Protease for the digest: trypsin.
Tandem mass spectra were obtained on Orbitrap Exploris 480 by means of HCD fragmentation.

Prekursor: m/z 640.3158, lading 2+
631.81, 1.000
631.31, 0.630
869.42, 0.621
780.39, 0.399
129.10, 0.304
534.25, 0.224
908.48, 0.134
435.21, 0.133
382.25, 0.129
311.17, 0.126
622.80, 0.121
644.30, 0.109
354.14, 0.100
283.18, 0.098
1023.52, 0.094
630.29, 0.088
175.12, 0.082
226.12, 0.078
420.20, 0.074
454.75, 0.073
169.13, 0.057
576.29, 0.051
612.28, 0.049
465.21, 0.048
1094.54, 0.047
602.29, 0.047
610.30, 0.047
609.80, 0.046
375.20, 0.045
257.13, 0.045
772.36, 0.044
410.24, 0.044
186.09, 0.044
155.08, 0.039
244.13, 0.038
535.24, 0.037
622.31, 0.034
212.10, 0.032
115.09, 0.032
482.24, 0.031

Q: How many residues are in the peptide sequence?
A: 12 amino acid residues.

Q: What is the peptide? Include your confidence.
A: QGADKFVNGMGR
Probability: 99%

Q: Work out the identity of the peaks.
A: 631.81 parent-NH3++; 631.31 parent-H2O++; 780.39 y_7; 534.25 y_5; 908.48 y_8; 354.14 b_4-H2O; 1023.52 y_9; 630.29 b_6-NH3; 175.12 y_1; 420.20 y_4; 454.75 y_8++; 576.29 y_11++; 1094.54 y_10; 257.13 b_3; 186.09 b_2; 244.13 int. DK; 482.24 b_5-H2O
Probably mixed in: VGGPVPGAPGDAER [z=2] - 311.17 b_4; 375.20 y_3; 410.24 b_5; 644.30 y_6; 772.36 y_8; 869.42 y_9